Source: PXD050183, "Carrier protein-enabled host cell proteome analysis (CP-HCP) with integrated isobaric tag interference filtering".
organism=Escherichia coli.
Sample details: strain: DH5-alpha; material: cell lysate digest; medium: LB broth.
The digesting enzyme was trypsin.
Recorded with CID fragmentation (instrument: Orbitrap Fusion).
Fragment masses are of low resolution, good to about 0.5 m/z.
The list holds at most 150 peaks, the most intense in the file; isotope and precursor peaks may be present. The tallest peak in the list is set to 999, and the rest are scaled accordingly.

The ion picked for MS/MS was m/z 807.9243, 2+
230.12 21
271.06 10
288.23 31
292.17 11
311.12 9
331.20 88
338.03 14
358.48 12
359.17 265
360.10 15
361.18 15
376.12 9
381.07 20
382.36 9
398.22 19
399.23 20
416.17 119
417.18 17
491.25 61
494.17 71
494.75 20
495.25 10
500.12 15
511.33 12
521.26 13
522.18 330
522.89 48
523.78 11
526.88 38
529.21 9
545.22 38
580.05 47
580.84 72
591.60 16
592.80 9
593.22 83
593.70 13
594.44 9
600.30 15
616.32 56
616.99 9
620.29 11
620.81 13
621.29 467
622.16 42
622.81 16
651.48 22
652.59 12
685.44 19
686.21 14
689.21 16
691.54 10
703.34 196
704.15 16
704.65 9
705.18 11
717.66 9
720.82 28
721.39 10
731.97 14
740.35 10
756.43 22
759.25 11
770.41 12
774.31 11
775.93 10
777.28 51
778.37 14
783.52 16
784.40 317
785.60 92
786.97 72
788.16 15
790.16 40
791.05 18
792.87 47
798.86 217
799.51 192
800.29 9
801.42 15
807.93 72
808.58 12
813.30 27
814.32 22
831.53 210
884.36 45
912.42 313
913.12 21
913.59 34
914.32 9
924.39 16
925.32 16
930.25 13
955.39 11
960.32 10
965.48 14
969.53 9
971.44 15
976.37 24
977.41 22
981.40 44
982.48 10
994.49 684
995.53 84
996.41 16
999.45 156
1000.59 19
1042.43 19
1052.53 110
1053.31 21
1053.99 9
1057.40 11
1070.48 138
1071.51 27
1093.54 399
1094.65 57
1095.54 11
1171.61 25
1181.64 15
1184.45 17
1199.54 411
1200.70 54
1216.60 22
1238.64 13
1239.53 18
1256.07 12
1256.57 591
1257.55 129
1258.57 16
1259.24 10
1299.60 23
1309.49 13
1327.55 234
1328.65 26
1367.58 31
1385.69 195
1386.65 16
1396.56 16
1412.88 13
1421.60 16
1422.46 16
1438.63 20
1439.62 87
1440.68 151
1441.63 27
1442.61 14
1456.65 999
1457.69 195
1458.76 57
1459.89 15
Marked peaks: y8 (994.49), y10 (1256.57), b3 (621.29), b8 (1199.54), y9 (1093.54), b2 (522.18), b4 (784.40), b5 (912.42), b1 (359.17), b9 (1327.55), parent-H2O²⁺ (798.86), y7 (831.53), y6 (703.34), b6 (999.45), b10 (1440.68), b7 (1070.48), y10 isotope (1257.55), y3 (416.17), b7-H2O (1052.53), a1 (331.20), y8 isotope (995.53), a3 (593.22), a2 (494.17), y9 isotope (1094.65), y5 (616.32), b8 isotope (1200.70), b6-H2O (981.40), b3 isotope (622.16), y4 (545.22), y2 (288.23), b7 isotope (1071.51), y7-H2O (813.30), b10 isotope (1441.63), b9 isotope (1328.65), a8 (1171.61), y8-H2O (976.37), a9 (1299.60), a4 (756.43), b6 isotope (1000.59), y3 isotope (417.18), y6 isotope (704.15), b1 isotope (360.10)
What it could be:
* (tmt)-EYVYQSAEQLR (near certain, 99%)
PTMs: a TMT 6/10/11-plex tag on the N-terminus
Calculated mass: 1613.8252 Da
Explained intensity: 63%
Bond coverage: 10 of 10
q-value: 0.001
Source protein: Glucose-1-phosphatase (agp, P19926)
Position in protein: 360-370
Protein's organism: Escherichia coli
Observed mass: 1613.834 Da
Order not fixed by the main ion series: none